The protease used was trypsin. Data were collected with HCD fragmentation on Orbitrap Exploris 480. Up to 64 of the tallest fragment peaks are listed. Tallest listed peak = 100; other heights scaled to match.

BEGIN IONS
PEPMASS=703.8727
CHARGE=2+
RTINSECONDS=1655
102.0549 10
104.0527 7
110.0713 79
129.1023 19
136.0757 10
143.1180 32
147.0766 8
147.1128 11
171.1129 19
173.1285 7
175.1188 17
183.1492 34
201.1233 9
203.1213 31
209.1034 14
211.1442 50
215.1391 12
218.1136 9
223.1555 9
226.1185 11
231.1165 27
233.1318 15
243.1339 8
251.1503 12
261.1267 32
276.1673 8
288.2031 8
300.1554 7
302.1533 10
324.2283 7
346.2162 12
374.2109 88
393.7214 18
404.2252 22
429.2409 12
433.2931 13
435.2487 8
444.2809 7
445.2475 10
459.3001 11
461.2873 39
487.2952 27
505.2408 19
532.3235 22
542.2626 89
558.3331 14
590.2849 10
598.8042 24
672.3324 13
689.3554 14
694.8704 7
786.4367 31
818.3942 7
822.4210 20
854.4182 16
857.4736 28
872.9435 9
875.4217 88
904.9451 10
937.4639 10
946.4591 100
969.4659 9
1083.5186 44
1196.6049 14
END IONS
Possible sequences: {"[+26.0157]-ALLHAGEVADQTR": "85%"}
Modified residues: an acetaldehyde adduct on the N-terminus
Calculated monoisotopic mass: 1405.7314 Da
Precursor error: -0.4 ppm
Organism: Streptomyces albidoflavus
Measured neutral mass: 1405.731 Da
Residues the ladder does not order: A1-L2, A9-D10
Labelled peaks:
175.1188 → y1
276.1673 → y2
404.2252 → y3
590.2849 → y5
689.3554 → y6
818.3942 → y7
875.4217 → y8
946.4591 → y9
1083.5186 → y10
542.2626 → y10++
1196.6049 → y11
598.8042 → y11++
211.1442 → b2
324.2283 → b3
461.2873 → b4
532.3235 → b5
672.3324 → y6-NH3
183.1492 → a2
433.2931 → a4
694.8704 → p-H2O++
143.1180 → int. VA-CO
171.1129 → int. VA
209.1034 → int. HA
223.1555 → int. LH-CO
251.1503 → int. LH
300.1554 → int. EVA
102.0549 → imm. E
110.0713 → imm. H